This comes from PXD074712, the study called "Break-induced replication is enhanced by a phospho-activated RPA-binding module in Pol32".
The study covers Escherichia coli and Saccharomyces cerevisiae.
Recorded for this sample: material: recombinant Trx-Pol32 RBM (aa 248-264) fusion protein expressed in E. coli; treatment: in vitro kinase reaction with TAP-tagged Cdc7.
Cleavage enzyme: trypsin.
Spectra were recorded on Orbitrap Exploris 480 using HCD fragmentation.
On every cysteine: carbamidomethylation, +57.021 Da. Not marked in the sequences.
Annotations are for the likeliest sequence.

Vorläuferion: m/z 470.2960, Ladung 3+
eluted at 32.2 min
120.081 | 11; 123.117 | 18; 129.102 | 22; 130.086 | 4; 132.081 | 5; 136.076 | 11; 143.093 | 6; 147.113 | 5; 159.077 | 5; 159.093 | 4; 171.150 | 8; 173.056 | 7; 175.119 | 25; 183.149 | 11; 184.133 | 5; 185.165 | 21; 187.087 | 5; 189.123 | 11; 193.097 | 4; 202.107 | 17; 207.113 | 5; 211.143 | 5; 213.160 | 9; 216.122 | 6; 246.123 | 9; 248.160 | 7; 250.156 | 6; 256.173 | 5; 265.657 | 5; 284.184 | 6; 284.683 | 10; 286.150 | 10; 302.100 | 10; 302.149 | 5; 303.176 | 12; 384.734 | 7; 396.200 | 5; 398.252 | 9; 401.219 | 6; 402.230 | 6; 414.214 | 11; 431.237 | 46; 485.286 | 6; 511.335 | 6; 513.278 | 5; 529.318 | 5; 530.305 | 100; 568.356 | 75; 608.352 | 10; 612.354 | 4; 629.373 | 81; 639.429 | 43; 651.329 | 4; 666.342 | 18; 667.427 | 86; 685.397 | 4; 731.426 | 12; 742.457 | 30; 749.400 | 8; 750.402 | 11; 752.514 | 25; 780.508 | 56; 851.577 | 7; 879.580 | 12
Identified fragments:
mz,ion
175.119,y1 +R
303.176,y2 +Q
431.237,y3 +Q
216.122,y3++
530.305,y4 +V
265.657,y4++
629.373,y5 +V
742.457,y6 +L
398.252,b3 +RQL
511.335,b4 +L
256.173,b4++
568.356,b5 +G
284.683,b5++
667.427,b6 +V
780.508,b7 +L
879.580,b8 +V
286.150,y2-NH3
414.214,y3-NH3
513.278,y4-NH3
612.354,y5-NH3
639.429,a6
752.514,a7
185.165,int. VL-CO
213.160,int. VL
ID: RQLLGVLVVQQR (prob. 99%)
Chemical formula: C62H113N21O16
Calculated mass: 1407.8674 Da
Share of listed intensity explained: 68%
Backbone bonds with an ion: 9 of 11
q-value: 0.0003
Protein match: Phosphoenolpyruvate-dependent phosphotransferase system (ptsP, P37177)
Taxon: Escherichia coli
Residues the ladder does not order: R1-L3